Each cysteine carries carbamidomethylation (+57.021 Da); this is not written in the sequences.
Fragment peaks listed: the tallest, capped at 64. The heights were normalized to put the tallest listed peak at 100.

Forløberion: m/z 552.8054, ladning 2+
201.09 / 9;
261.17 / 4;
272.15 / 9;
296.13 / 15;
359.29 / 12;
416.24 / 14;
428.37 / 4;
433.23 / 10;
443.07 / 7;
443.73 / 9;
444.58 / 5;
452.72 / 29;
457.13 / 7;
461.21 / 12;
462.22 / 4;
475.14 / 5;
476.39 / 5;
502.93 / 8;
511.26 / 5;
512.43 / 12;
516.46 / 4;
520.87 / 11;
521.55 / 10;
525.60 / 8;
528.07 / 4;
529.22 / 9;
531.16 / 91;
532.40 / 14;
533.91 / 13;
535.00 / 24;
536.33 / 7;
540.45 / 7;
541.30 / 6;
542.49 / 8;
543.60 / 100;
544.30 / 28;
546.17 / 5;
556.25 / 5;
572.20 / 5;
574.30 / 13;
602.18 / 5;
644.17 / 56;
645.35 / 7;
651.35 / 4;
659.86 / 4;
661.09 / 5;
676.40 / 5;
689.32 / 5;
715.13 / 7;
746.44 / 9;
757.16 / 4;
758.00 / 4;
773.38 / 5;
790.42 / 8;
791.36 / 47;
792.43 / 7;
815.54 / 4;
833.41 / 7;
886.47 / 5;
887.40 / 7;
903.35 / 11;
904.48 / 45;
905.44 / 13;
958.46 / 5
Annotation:
p-H2O^2+: 543.60
y5: 531.16
y6: 644.17
y7: 791.36
y8: 904.48
y8^2+: 452.72
b3-H2O: 296.13
y4: 416.24
y8 isotope: 905.44
b5: 574.30
y3: 359.29
b4: 461.21
a4: 433.23
b2: 201.09
y8-H2O^2+: 443.73
b7: 746.44
y2: 272.15
y7 isotope: 792.43
y8-NH3: 887.40
y6 isotope: 645.35
b8: 833.41
y7-H2O: 773.38
b5-H2O: 556.25
y8-H2O: 886.47
b6: 689.32
b4 isotope: 462.22
Peptide candidates:
1) VTLFLN[Deamidated]GSPR (prob. 99%)
PTMs: deamidation on N6
Monoisotopic mass: 1103.5975 Da
Precursor error: -1.1 ppm
Share of listed intensity explained: 65%
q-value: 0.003
Organism: Rattus norvegicus
Measured neutral mass: 1103.596 Da

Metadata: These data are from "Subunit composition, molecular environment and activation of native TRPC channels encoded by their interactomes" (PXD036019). The study's record names Mus musculus and Rattus norvegicus. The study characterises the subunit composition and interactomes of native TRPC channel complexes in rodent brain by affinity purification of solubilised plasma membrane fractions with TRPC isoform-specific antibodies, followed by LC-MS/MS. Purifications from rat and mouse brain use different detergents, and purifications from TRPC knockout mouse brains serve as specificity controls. Recorded for this sample: material: brain plasma membrane-enriched fraction; extract: solubilised in ComplexioLyte CL-91. Proteolytic enzyme: trypsin. MS2 resolution: low (0.5 m/z tolerance).